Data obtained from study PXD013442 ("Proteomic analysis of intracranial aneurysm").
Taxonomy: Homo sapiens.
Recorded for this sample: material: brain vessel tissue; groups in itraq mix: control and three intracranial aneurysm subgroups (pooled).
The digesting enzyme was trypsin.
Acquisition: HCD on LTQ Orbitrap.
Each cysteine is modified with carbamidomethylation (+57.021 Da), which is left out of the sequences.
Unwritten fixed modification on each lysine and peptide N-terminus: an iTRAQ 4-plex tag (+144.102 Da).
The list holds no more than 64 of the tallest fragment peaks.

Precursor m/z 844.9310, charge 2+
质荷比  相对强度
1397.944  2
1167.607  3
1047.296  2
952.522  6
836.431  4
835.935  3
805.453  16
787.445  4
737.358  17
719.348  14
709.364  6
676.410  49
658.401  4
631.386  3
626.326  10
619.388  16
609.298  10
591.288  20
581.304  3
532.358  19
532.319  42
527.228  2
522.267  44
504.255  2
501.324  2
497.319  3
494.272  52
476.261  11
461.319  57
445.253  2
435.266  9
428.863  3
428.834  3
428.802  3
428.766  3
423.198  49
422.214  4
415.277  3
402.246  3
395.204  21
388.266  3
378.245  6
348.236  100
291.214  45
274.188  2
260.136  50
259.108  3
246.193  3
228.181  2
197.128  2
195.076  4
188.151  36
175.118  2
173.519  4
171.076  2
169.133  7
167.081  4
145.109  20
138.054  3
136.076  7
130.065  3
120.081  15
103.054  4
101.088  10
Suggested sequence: DYVSQFEGSALGK
Posterior probability: 90%
PTMs: only the fixed ones; Chemical formula: C70[13C]6H117N17[15N]2O24; Calculated monoisotopic mass: 1687.8661 Da; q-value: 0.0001; Neutral mass: 1687.847 Da; Residues the ladder does not order: none
Identified fragments: {"immonium F": 120.081, "immonium Y": 136.076, "tag ion": 145.109, "b1": 260.136, "y1-NH3": 274.188, "y1": 291.214, "y2": 348.236, "a2": 395.204, "b2": 423.198, "y3": 461.319, "a3": 494.272, "b3-H2O": 504.255, "b3": 522.267, "y4": 532.358, "a4": 581.304, "b4-H2O": 591.288, "b4": 609.298, "y5": 619.388, "y6-H2O": 658.401, "y6": 676.410, "a5": 709.364, "b5-H2O": 719.348, "b5": 737.358, "y7-H2O": 787.445, "y7": 805.453, "p-H2O^2": 835.935, "p-NH3^2": 836.431, "y8": 952.522, "y10": 1167.607}